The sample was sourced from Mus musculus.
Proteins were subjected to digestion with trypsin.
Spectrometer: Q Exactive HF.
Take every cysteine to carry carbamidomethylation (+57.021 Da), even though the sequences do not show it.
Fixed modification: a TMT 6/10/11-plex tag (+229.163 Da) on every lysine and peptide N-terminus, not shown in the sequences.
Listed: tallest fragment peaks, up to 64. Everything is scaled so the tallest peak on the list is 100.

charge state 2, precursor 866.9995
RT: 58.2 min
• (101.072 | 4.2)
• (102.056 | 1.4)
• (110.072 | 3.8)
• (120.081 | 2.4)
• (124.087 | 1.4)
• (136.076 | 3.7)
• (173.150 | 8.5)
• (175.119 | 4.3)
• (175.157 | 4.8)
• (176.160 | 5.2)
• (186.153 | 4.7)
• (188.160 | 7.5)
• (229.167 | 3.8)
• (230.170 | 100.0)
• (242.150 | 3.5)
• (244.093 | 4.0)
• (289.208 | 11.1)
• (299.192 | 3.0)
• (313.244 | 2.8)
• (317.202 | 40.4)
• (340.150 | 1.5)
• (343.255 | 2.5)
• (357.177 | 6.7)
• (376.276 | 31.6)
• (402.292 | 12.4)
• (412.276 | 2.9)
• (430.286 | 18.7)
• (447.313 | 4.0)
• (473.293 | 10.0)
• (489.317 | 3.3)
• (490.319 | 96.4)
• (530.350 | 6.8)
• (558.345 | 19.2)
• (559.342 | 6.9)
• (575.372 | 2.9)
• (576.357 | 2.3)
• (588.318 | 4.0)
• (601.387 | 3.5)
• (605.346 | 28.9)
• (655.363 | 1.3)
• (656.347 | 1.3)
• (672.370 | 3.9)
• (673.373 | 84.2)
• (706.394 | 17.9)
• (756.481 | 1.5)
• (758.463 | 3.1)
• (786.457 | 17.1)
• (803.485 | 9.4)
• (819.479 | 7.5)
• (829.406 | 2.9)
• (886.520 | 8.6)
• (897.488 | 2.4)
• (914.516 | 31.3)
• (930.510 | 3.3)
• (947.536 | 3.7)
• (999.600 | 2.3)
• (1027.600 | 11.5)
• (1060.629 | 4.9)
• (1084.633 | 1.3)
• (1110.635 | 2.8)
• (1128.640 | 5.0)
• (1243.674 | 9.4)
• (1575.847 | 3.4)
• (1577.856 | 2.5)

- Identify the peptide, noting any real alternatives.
  SLQDLQLTN[+0.9840]NK (prob. 99%)

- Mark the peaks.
  376.28 (y1), 490.32 (y2), 605.35 (y3), 706.39 (y4), 819.48 (y5), 947.54 (y6), 1060.63 (y7), 317.20 (b1), 430.29 (b2), 558.35 (b3), 673.37 (b4), 786.46 (b5), 914.52 (b6), 1027.60 (b7), 1128.64 (b8), 1243.67 (b9), 473.29 (y2-NH3), 930.51 (y6-NH3), 412.28 (b2-H2O), 655.36 (b4-H2O), 656.35 (b4-NH3), 897.49 (b6-NH3), 1110.64 (b8-H2O), 289.21 (a1), 402.29 (a2), 530.35 (a3), 758.46 (a5), 886.52 (a6), 999.60 (a7), 242.15 (LQ internal), 244.09 (QD internal), 357.18 (LQD internal), 101.07 (imm Q), 230.17 (whole tag)

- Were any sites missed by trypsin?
  Count: 0.

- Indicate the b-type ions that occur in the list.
  b1, b2, b3, b4, b5, b6, b7, b8 and b9.

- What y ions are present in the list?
  y1, y2, y3, y4, y5, y6 and y7.